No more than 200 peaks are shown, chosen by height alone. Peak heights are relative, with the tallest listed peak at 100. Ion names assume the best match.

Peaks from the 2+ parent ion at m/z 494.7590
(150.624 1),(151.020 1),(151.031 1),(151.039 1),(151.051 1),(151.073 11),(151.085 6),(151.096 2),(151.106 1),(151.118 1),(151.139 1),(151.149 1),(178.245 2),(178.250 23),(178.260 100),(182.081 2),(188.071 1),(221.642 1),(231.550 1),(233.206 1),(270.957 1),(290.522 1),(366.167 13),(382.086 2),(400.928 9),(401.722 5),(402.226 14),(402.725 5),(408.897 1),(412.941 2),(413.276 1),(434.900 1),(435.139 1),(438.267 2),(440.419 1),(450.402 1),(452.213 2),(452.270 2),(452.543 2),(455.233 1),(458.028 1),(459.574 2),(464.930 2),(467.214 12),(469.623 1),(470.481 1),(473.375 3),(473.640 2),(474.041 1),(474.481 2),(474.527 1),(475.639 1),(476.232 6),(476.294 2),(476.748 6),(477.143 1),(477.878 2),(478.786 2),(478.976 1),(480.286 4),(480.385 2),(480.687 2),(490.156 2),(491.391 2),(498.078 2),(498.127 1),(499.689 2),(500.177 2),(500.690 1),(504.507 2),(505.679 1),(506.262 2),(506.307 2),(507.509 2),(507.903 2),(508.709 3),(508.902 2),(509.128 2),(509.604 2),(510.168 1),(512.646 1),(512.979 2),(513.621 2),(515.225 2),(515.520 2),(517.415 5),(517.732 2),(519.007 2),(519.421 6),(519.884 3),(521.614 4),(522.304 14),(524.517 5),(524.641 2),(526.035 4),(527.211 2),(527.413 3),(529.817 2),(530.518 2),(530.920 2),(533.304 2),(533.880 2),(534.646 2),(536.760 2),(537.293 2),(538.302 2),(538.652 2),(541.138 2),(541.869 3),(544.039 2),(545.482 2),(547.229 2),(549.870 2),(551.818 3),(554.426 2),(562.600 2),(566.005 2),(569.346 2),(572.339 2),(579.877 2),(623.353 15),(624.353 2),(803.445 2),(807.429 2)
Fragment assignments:
| m/z | ion |
|---|---|
| 182.081 | y1 |
| 366.167 | y3 |
| 467.214 | y4 |
| 522.304 | b5 |
| 623.353 | b6 |
| 807.429 | b8 |
| 624.353 | b6 iso1 |
Sequence: SHLALTPSY
P(correct): 0.85
Competing matches: n/a
Calculated monoisotopic mass: 987.5025 Da
Precursor mass error: +0.9 ppm
Matched intensity: 13%
Source protein: HLA class II histocompatibility antigen, DM beta chain (HLA-DMB, P28068)
Protein positions: 178-186

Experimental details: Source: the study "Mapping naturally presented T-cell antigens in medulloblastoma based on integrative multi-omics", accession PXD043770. Origin (species): Homo sapiens. Experimental condition: material: brain tumor tissue; clinical group: medulloblastoma; extract: HLA class I immunoprecipitation (W6/32). The peptides under study were measured in the absence of a protease digestion step. How were the spectra acquired? On Orbitrap Fusion Lumos, using CID.